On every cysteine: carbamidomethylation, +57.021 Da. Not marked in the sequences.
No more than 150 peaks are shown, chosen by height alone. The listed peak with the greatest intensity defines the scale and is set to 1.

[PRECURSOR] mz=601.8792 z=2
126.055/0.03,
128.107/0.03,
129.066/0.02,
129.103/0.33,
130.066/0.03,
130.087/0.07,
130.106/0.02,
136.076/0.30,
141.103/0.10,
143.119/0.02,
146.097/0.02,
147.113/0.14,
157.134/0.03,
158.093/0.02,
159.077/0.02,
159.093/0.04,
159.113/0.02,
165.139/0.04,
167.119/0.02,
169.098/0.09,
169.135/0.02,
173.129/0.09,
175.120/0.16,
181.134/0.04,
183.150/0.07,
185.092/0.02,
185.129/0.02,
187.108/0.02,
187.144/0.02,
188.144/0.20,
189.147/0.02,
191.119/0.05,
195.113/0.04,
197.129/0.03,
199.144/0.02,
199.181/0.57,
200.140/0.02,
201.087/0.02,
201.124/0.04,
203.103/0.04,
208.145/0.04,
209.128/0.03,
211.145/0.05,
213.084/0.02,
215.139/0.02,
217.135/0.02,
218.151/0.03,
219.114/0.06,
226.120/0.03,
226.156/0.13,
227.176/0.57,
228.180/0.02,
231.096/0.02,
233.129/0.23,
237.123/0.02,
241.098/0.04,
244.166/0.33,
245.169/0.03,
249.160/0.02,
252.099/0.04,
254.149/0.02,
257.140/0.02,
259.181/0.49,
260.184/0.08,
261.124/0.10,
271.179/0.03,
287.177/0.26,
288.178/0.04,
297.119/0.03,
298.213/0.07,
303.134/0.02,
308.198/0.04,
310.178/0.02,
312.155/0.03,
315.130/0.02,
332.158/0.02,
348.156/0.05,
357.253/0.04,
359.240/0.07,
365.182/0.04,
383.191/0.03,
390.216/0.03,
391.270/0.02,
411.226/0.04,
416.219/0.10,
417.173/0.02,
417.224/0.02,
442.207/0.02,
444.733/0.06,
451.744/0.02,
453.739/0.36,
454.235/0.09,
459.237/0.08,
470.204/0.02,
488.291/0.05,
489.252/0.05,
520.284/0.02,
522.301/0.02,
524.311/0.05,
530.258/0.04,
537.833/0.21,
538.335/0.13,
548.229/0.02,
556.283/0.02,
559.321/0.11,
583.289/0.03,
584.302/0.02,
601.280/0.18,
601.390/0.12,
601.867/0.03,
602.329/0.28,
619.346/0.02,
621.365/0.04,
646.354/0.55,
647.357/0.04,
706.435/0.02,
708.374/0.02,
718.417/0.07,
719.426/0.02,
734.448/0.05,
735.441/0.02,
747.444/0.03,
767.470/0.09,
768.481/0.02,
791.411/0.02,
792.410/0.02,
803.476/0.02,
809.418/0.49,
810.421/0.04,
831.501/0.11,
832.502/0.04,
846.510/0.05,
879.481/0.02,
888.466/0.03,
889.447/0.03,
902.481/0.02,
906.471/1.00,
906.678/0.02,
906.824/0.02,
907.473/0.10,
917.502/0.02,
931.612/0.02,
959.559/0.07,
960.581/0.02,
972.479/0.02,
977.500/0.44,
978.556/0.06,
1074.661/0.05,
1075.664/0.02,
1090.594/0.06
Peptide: KPPLPDVVLPK, probability 0.90
Elemental formula: C58H99N13O14
Error: +0.3 ppm
Bond coverage: 7 of 10
Source protein: 4-nitrophenylphosphatase (A0A8R1WQR9)
Protein positions: 323-333
Protein's organism: Bombyx mori
Measured neutral mass: 1201.744 Da
Fragment ions: 129.103 [y1-H2O], 244.166 [y2], 537.833 [y10^2], 147.113 [y1], 226.156 [b2], 538.335 [y10^2 M+1], 767.470 [y7], 130.087 [y1-NH3], 1074.661 [y10], 846.510 [b8], 357.253 [y3], 208.145 [b2-H2O], 209.128 [b2-NH3], 747.444 [b7], 245.169 [y2 M+1], 1075.664 [y10 M+1], 960.581 [y9-NH3], 130.106 [y1-H2O M+1]
Further peaks fit a co-eluting peptide: ILAPYSAEALR [z=2] - 175.120 [y1], 227.176 [b2], 298.213 [b3], 359.240 [y3], 559.321 [y5], 646.354 [y6], 809.418 [y7], 906.471 [y8], 1090.594 [y10]

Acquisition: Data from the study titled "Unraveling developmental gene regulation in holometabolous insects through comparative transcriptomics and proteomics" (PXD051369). Sample origin: Bombyx mori. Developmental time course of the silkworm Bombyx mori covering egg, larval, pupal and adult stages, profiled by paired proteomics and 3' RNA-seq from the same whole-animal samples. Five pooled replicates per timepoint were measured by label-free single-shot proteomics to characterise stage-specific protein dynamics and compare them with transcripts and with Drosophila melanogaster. Sample details: material: whole animal; time: pupa, day 3 post-pupation; stage: pupa. Digestion of the proteins employed trypsin. Tandem mass spectra were obtained on Orbitrap Exploris 480 by means of HCD fragmentation.